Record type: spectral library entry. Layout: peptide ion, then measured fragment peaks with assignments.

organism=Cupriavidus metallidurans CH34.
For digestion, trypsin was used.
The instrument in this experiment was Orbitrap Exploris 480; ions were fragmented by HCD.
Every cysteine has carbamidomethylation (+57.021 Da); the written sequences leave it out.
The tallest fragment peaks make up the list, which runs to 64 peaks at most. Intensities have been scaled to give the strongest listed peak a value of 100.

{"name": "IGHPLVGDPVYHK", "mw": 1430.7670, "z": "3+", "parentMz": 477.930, "mz_values": [152.057, 156.077, 167.093, 169.096, 169.134, 171.114, 175.119, 178.061, 183.150, 187.144, 195.088, 197.130, 207.114, 211.144, 217.133, 226.082, 235.118, 242.186, 244.093, 245.660, 266.160, 272.124, 273.134, 276.134, 284.171, 292.633, 295.194, 301.128, 308.171, 312.170, 313.675, 322.181, 330.195, 349.150, 360.197, 405.222, 429.230, 447.233, 460.197, 465.743, 469.256, 475.234, 482.255, 490.317, 497.252, 504.278, 508.729, 515.260, 518.308, 521.260, 546.303, 601.301, 617.368, 619.357, 635.282, 643.358, 677.352, 719.404, 782.335, 789.422, 815.405, 886.445], "intensity_values": [46, 20, 16, 20, 46, 14, 43, 19, 72, 35, 47, 32, 40, 60, 17, 24, 54, 12, 22, 52, 49, 14, 34, 21, 79, 13, 20, 74, 100, 12, 13, 72, 16, 26, 13, 37, 14, 88, 15, 16, 22, 18, 57, 30, 19, 25, 16, 24, 68, 18, 28, 16, 23, 19, 25, 95, 15, 18, 27, 42, 22, 14], "annotation": ["", "", "", "", "", "b2", "", "", "", "", "", "", "", "", "", "", "", "", "", "", "y2-H2O", "int(VGD)", "", "", "y2", "", "", "", "b3", "", "", "y5^2", "", "", "", "b4", "", "y3", "", "", "", "", "", "", "int(PVYH)", "", "", "", "b5", "", "y4", "", "b6", "", "", "y5", "", "", "", "b8", "y7", ""]}
Match confidence: very high

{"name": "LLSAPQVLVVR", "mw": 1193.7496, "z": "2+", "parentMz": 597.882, "mz_values": [129.102, 130.087, 131.081, 136.076, 141.102, 143.081, 143.118, 147.112, 157.134, 158.093, 159.076, 159.092, 159.113, 169.097, 171.113, 173.093, 173.129, 175.119, 181.097, 183.149, 185.129, 185.165, 186.088, 199.180, 201.088, 201.124, 215.139, 216.098, 226.118, 227.176, 228.135, 229.132, 242.186, 243.133, 246.156, 254.150, 270.182, 272.124, 296.196, 298.141, 299.173, 304.162, 314.208, 326.147, 342.203, 343.166, 360.199, 399.224, 405.765, 470.298, 473.283, 486.340, 544.320, 583.379, 585.407, 615.357, 682.449, 713.463, 744.399, 810.520, 828.521, 881.558, 912.489, 968.589], "intensity_values": [100, 10, 10, 24, 13, 12, 14, 15, 17, 9, 10, 8, 6, 19, 6, 6, 8, 37, 6, 7, 7, 6, 8, 50, 7, 9, 7, 5, 14, 23, 6, 5, 13, 16, 9, 6, 7, 5, 15, 11, 5, 12, 8, 6, 8, 12, 37, 8, 22, 5, 39, 6, 42, 9, 11, 29, 6, 8, 9, 64, 11, 9, 6, 62], "annotation": ["", "", "", "", "", "", "", "", "", "y1-NH3", "", "", "", "", "", "", "", "y1", "", "", "", "", "", "a2", "", "", "", "", "", "b2", "", "", "", "", "", "", "", "", "b3-H2O", "", "", "", "b3", "", "", "", "", "", "y7^2", "", "", "y4", "", "", "y5", "", "", "y6", "", "y7", "", "y8", "", "y9"]}
Match confidence: very high